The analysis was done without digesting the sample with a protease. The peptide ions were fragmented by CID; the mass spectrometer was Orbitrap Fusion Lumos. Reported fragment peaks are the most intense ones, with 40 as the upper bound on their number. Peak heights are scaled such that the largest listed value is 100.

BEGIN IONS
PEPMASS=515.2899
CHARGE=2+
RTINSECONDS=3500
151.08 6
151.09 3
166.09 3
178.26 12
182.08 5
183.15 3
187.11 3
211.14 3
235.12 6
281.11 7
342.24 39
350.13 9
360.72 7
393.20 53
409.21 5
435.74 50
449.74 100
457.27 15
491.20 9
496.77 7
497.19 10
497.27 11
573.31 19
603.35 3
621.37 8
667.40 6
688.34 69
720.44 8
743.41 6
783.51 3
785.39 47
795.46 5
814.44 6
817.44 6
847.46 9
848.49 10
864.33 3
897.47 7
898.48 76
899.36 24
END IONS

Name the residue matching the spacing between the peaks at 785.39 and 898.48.
That is a gap of 113.09, so it matches leucine or isoleucine (L/I) (residue mass 113.08).

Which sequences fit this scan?
HPQPIDPLL (0.99)

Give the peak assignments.
183.15: internal PI-CO; 211.14: internal PI; 235.12: b2; 342.24: y3; 393.20: b7++; 449.74: b8++; 457.27: y4; 573.31: b5; 667.40: y6; 688.34: b6; 785.39: b7; 795.46: y7; 898.48: b8

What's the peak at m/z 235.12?
m/z 235.12 corresponds to b2, i.e. the first 2 residues (HP), charge 1+.

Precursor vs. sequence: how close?
The theoretical value, m/z 515.2900, yields a relative error of -0.2 ppm.

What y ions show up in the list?
y3, y4, y6 and y7.